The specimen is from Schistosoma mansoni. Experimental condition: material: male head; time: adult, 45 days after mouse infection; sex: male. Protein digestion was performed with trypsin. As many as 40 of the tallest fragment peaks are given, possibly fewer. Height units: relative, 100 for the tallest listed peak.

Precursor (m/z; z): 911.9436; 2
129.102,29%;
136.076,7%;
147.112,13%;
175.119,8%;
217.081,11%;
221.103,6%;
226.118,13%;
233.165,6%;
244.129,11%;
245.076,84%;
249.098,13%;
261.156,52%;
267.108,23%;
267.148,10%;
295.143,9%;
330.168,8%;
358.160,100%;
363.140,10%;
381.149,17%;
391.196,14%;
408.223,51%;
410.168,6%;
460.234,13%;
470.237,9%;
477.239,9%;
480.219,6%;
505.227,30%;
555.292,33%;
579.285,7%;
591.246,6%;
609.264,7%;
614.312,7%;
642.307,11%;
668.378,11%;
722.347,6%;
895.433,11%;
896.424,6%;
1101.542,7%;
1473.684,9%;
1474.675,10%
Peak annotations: [(147.112, "y1+ +K"), (460.234, "y4+ +PTD"), (1101.542, "y9+"), (267.108, "b2+ +EH"), (381.149, "b3+ +N"), (480.219, "b4+ +V"), (609.264, "b5+ +E"), (722.347, "b6+ +L"), (129.102, "y1-H2O+"), (244.129, "y2-H2O+"), (579.285, "y5-H2O+"), (249.098, "b2-H2O+"), (363.140, "b3-H2O+"), (591.246, "b5-H2O+"), (642.307, "internal-PIMYH"), (136.076, "imm Y")]
Likeliest peptide: EHNVELPIMYHPTDK - near certain
Formula: C81H123N21O25S
Explained intensity: 26%
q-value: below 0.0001
Species: Schistosoma mansoni
Observed mass: 1821.873 Da
Residues the ladder does not order: E1-H2, P7-H11, P12-D14